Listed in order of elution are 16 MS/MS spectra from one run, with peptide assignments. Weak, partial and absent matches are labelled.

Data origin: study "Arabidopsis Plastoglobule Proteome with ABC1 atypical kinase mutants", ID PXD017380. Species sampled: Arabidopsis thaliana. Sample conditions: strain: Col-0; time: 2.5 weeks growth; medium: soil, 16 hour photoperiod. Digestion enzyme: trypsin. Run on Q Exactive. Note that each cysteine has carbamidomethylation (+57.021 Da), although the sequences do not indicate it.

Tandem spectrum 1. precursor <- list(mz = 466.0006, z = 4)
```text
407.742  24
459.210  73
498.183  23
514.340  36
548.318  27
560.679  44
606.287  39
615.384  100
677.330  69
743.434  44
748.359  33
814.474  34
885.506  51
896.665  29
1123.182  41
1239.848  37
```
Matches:
#1 KSQDFAAEVAAQTAAKPK [90%]
Elemental formula: C81H133N23O27 | Cleavages seen: 8 of 17 | Measured neutral mass: 1859.973 Da
Fragment assignments: [(407.742, "y8^2+"), (514.340, "y5"), (548.318, "y11-H2O^2+"), (606.287, "b5"), (615.384, "y6"), (677.330, "b6"), (743.434, "y7"), (748.359, "b7"), (814.474, "y8"), (885.506, "y9")]

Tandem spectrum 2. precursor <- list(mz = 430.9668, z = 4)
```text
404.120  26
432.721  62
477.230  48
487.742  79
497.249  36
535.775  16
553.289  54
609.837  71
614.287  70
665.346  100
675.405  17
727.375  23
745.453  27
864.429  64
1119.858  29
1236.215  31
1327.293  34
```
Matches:
#1 VDCQLLQHLHSENK [90%]
Elemental formula: C72H117N23O24S | Cleavages seen: 6 of 13 | Measured neutral mass: 1719.838 Da
Fragment assignments: [(404.120, "int DCQ"), (432.721, "y7^2+"), (477.230, "y4"), (487.742, "y8-H2O^2+"), (553.289, "y9^2+"), (609.837, "y10^2+"), (614.287, "y5"), (665.346, "y11-NH3^2+"), (727.375, "y6"), (864.429, "y7")]

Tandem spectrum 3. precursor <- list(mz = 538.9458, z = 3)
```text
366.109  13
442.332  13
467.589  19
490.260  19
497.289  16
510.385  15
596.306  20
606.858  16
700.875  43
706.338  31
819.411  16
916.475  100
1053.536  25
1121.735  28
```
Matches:
#1 DVPIHHPLSELSDR [90%]
Elemental formula: C70H111N21O23 | Cleavages seen: 6 of 13 | Measured neutral mass: 1613.816 Da
Fragment assignments: [(490.260, "y4"), (700.875, "y12^2+"), (706.338, "y6"), (819.411, "y7"), (916.475, "y8"), (1053.536, "y9")]

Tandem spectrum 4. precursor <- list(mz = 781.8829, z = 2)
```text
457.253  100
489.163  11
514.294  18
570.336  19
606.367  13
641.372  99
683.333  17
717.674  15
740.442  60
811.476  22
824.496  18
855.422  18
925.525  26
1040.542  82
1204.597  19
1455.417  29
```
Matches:
#1 GGSTGYDNAVALPAGGR [90%]
Elemental formula: C65H103N21O24 | Cleavages seen: 7 of 16 | Measured neutral mass: 1561.751 Da
Fragment assignments: [(457.253, "y5"), (570.336, "y6"), (641.372, "y7"), (740.442, "y8"), (811.476, "y9"), (925.525, "y10"), (1040.542, "y11")]

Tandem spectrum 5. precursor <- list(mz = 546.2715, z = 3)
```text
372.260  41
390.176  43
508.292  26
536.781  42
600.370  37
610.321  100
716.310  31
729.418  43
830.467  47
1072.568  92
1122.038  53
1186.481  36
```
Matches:
#1 SSGWFGGGATEEVKPK [90%]
Elemental formula: C73H109N19O24 | Cleavages seen: 6 of 15 | Measured neutral mass: 1635.793 Da
Fragment assignments: [(372.260, "y3"), (536.781, "y11^2+"), (600.370, "y5"), (610.321, "y12^2+"), (729.418, "y6"), (830.467, "y7"), (1072.568, "y11")]

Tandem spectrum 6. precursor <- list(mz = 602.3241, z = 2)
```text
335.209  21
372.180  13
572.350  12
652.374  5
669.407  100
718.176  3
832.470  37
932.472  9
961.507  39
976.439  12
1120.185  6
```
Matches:
#1 EIEYPGQVLR [90%]
Elemental formula: C54H86N14O17 | Cleavages seen: 4 of 9 | Measured neutral mass: 1202.634 Da
Fragment assignments: [(335.209, "y6^2+"), (372.180, "b3"), (572.350, "y5"), (652.374, "y6-NH3"), (669.407, "y6"), (832.470, "y7"), (961.507, "y8")]

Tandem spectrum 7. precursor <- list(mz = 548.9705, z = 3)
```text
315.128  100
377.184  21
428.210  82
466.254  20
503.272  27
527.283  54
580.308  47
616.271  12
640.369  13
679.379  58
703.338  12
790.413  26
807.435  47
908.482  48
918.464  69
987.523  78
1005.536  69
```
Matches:
#1 NEAIVIPTQVNYVGK [99%]
Elemental formula: C74H121N19O23 | Cleavages seen: 8 of 14 | Measured neutral mass: 1643.890 Da
Fragment assignments: [(315.128, "b3"), (377.184, "int VNY"), (428.210, "b4"), (503.272, "y9^2+"), (527.283, "b5"), (580.308, "y5"), (640.369, "b6"), (679.379, "y6"), (703.338, "int PTQVNY"), (790.413, "y7-NH3"), (807.435, "y7"), (908.482, "y8"), (987.523, "y9-H2O"), (1005.536, "y9")]

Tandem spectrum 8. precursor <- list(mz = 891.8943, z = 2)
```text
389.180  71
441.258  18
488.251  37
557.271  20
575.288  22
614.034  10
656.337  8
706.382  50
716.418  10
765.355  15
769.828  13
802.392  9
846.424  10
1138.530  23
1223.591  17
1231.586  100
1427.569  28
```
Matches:
#1 NIQECYENYQFFK [90%]
Elemental formula: C81H111N19O25S | Cleavages seen: 4 of 12 | Measured neutral mass: 1781.774 Da
Fragment assignments: [(441.258, "y3"), (769.828, "y11-NH3^2+"), (846.424, "y6"), (1138.530, "y8"), (1427.569, "y10")]

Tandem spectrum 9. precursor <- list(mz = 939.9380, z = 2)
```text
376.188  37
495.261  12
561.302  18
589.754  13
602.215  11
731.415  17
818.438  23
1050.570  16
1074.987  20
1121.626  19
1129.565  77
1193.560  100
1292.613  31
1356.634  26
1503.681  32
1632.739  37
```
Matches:
#1 FVEFYGNGM[+15.9949]SGLSLADR [90%]
Elemental formula: C83H123N21O27S | Cleavages seen: 7 of 16 | Measured neutral mass: 1877.861 Da
Fragment assignments: [(376.188, "b3"), (561.302, "y5"), (731.415, "y7"), (818.438, "y8"), (1129.565, "y12-CH4SO"), (1193.560, "y12"), (1356.634, "y13"), (1503.681, "y14"), (1632.739, "y15")]

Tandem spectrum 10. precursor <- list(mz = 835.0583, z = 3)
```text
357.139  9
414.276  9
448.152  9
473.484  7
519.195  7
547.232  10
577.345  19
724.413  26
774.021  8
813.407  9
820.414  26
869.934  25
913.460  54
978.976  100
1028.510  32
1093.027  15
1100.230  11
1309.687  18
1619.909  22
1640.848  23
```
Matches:
#1 TGCEVMSVSNEDENKVFGVVFR [90%]
Elemental formula: C106H167N29O37S2 | Cleavages seen: 9 of 21 | Measured neutral mass: 2502.153 Da
Fragment assignments: [(448.152, "b4"), (577.345, "y5"), (724.413, "y6"), (820.414, "y14^2+"), (869.934, "y15^2+"), (913.460, "y16^2+"), (978.976, "y17^2+"), (1028.510, "y18^2+"), (1093.027, "y19^2+"), (1309.687, "y11")]

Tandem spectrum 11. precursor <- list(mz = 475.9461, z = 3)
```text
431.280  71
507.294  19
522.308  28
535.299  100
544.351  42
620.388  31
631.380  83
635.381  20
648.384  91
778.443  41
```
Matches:
#1 VHGLAGIFSLGLNK [90%]
Elemental formula: C66H108N18O17 | Cleavages seen: 4 of 13 | Measured neutral mass: 1424.816 Da
Fragment assignments: [(535.299, "b6"), (544.351, "y5"), (620.388, "a7"), (631.380, "y6"), (648.384, "b7"), (778.443, "y7")]

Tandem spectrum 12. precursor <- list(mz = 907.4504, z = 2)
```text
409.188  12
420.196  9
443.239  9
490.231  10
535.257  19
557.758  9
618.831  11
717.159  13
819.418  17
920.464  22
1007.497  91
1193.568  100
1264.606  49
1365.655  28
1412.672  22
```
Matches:
#1 LSFTTAWSTNAVSICR [90%]
Elemental formula: C79H124N22O25S | Cleavages seen: 7 of 15 | Measured neutral mass: 1812.886 Da
Fragment assignments: [(535.257, "y4"), (819.418, "y7"), (920.464, "y8"), (1007.497, "y9"), (1193.568, "y10"), (1264.606, "y11"), (1365.655, "y12")]

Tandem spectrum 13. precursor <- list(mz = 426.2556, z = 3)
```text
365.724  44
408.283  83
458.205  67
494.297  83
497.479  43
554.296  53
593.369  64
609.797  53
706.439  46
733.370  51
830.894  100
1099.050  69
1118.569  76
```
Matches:
#1 LEGSAILVFVTK [90%]
Elemental formula: C60H101N13O17 | Cleavages seen: 3 of 11 | Measured neutral mass: 1275.745 Da
Fragment assignments: [(494.297, "y4"), (593.369, "y5"), (706.439, "y6")]

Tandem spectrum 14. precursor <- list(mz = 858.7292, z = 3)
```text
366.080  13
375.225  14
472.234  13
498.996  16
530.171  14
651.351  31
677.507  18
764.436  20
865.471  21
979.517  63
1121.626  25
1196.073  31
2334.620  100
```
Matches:
#1 LAEEGFDNDAVEASM[+15.9949]NTIEFSLR [60%]
Measured neutral mass: 2573.166 Da
Fragment assignments: [(651.351, "y5"), (764.436, "y6"), (865.471, "y7"), (979.517, "y8")]

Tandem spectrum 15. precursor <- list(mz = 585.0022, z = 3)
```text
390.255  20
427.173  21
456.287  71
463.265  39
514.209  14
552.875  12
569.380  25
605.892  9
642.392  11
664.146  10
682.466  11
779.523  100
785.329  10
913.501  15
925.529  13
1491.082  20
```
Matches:
#1 FLSPDVDVTPIIPALR [90%]
Elemental formula: C82H133N19O23 | Cleavages seen: 4 of 15 | Measured neutral mass: 1751.985 Da
Fragment assignments: [(390.255, "y7^2+"), (456.287, "y4"), (569.380, "y5"), (682.466, "y6"), (779.523, "y7")]

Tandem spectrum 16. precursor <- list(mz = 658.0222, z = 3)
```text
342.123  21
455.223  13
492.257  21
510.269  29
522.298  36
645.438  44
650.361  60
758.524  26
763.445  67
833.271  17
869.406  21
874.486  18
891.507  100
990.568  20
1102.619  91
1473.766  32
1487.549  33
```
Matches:
#1 QNVSVPEDLVQIQAYLR [90%]
Elemental formula: C87H142N24O28 | Cleavages seen: 6 of 16 | Measured neutral mass: 1971.045 Da
Fragment assignments: [(510.269, "b5-H2O"), (522.298, "y4"), (650.361, "y5"), (763.445, "y6"), (869.406, "b8"), (874.486, "y7-NH3"), (891.507, "y7"), (990.568, "y8")]